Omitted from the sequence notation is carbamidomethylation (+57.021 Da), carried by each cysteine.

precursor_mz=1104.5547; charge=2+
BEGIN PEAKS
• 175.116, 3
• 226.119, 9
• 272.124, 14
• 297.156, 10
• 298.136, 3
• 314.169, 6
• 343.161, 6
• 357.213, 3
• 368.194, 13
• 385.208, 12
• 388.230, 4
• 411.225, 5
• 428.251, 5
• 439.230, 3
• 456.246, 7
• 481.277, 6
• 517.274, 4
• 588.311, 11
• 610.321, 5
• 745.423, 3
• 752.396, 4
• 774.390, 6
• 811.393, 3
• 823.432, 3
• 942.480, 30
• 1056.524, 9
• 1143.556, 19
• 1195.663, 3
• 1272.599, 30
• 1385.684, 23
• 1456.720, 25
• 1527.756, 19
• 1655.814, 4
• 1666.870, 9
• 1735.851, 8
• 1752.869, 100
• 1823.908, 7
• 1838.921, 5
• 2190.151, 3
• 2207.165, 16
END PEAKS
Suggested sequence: AAELAPQAAIESNPAWAENVR (prob. 99%)
PTMs: none
Chemical formula: C96H150N28O32
Theoretical neutral mass: 2207.0971 Da
Mass error: -1.0 ppm
Cleavages seen: 16 of 20
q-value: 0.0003
Source protein: NAD(P)H dehydrogenase (Quinone) (SRIMR7_17385, A0ABY3Z0U8)
Residues: 55-75
Precursor neutral mass: 2207.095 Da
Ion assignments: 1752.869 y16; 942.480 y8; 1272.599 y11; 1456.720 y13; 1385.684 y12; 1143.556 y10; 1527.756 y14; 272.124 b3; 368.194 internal APQA; 385.208 b4; 588.311 y5; 297.156 internal APQ; 226.119 internal PQ; 1056.524 y9; 1735.851 y16-NH3; 1823.908 y17; 456.246 b5; 481.277 internal PQAAI; 314.169 internal AEL; 774.390 y6; 343.161 internal ENV; 411.225 internal ELAP; 428.251 a5; 610.321 internal PQAAIE; 1655.814 y15; 388.230 y3; 517.274 y4; 752.396 b8; 175.116 y1; 357.213 a4; 823.432 b9

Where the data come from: organism=Streptomyces rimosus subsp. rimosus. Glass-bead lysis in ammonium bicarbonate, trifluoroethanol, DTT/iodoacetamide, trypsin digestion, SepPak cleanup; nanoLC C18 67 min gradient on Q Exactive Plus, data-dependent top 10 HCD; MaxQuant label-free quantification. Sample details: material: cells. The protein sample was treated with trypsin for digestion. Peaks come from MaxQuant's processed lists, in which most multiply charged fragments are given as 1+.